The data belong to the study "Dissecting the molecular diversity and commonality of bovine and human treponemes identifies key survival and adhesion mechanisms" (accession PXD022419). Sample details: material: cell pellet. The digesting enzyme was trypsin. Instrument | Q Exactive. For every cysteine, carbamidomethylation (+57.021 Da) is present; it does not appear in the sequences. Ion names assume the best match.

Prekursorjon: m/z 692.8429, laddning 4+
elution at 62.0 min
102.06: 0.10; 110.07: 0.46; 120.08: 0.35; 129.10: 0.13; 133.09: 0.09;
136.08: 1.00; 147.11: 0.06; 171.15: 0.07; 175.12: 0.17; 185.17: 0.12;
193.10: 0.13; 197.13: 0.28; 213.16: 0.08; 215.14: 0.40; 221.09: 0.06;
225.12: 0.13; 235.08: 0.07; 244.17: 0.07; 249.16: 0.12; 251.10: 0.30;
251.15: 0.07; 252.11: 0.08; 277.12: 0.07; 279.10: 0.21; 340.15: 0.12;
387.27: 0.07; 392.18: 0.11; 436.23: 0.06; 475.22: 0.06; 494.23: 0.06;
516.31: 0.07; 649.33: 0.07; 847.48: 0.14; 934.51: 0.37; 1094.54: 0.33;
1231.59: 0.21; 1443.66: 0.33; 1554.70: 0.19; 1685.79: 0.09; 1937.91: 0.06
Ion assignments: 175.12 is y1, 387.27 is y3, 516.31 is y4, 847.48 is y7, 934.51 is y8, 1094.54 is y9, 1231.59 is y10, 1443.66 is y12, 1685.79 is y14, 1554.70 is y13-H2O, 225.12 is b2-H2O, 340.15 is b3-H2O, 102.06 is a1, 215.14 is a2, 185.17 is internal-IV-CO, 213.16 is internal-IV, 251.10 is internal-DY-CO, 251.15 is internal-HL, 252.11 is internal-NH, 279.10 is internal-DY, 392.18 is internal-LDY, 494.23 is internal-NHLE, 110.07 is immonium H, 136.08 is immonium Y
Call: ELDYIVVNHLEPDHCSSMIEVLR (prob. 90%)
PTMs: only the fixed ones
Formula: C120H190N32O39S2
Measured neutral mass: 2767.342 Da